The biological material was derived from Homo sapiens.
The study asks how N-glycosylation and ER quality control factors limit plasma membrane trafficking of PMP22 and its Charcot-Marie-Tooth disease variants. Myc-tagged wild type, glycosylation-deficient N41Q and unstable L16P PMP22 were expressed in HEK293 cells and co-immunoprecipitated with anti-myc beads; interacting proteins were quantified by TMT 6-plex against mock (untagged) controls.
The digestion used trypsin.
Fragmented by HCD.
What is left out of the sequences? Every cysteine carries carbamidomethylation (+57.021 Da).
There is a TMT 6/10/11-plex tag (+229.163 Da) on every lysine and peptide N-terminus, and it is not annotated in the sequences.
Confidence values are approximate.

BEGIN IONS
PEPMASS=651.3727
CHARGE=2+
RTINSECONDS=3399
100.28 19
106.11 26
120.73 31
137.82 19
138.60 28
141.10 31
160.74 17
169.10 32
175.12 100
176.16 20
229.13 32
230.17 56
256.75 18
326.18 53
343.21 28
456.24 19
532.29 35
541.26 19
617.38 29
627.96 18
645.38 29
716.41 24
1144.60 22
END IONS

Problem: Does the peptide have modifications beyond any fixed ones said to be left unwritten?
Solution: No, none to report.

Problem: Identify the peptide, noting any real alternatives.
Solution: {"TSNLASGVPAR": 0.99}

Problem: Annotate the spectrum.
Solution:
* 175.12 = y1
* 343.21 = y3
* 532.29 = b3
* 645.38 = b4
* 716.41 = b5
* 229.13 = y2-NH3
* 326.18 = y3-NH3
* 617.38 = a4
* 141.10 = internal PA-CO
* 169.10 = internal PA
* 230.17 = intact tag